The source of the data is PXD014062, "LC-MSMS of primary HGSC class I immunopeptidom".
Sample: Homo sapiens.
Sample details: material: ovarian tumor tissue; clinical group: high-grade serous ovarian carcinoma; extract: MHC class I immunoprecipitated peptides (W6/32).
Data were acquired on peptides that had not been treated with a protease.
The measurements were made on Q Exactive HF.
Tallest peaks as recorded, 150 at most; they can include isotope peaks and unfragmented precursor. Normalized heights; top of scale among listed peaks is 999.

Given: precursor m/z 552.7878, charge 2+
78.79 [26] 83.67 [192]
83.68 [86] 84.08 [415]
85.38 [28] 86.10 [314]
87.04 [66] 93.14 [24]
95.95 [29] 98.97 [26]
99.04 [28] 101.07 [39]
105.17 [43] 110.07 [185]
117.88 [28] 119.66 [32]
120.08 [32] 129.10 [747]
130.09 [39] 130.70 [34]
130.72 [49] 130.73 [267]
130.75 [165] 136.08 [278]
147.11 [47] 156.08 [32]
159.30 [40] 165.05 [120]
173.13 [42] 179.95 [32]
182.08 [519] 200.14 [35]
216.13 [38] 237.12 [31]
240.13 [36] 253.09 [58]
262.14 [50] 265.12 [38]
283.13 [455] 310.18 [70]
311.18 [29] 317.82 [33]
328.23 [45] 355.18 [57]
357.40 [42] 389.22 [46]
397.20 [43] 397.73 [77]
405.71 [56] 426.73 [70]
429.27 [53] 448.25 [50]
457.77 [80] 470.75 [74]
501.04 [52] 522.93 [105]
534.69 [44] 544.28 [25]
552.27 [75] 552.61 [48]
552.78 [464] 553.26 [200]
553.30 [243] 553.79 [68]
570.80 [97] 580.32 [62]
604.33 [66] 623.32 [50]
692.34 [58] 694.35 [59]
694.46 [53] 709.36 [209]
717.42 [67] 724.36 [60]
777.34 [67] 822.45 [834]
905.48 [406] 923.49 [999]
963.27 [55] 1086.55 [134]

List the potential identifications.
KAKHDELTY
Conf.: firm
Next best: nothing close

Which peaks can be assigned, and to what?
y1 182.08; y2 283.13; y6 777.34; b2 200.14; b3 328.23; b5 580.32; b6 709.36; b6++ 355.18; b7 822.45; b8 923.49; y2-H2O 265.12; b6-NH3 692.34; b8-H2O 905.48; precursor-NH3++ 544.28; HD internal 253.09; imm K-NH3 84.08; imm L/I 86.10; imm H 110.07; imm Y 136.08

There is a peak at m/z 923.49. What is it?
m/z 923.49, ion b8, the first 8 residues (KAKHDELT), charge 1+.

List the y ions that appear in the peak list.
y1, y2 and y6.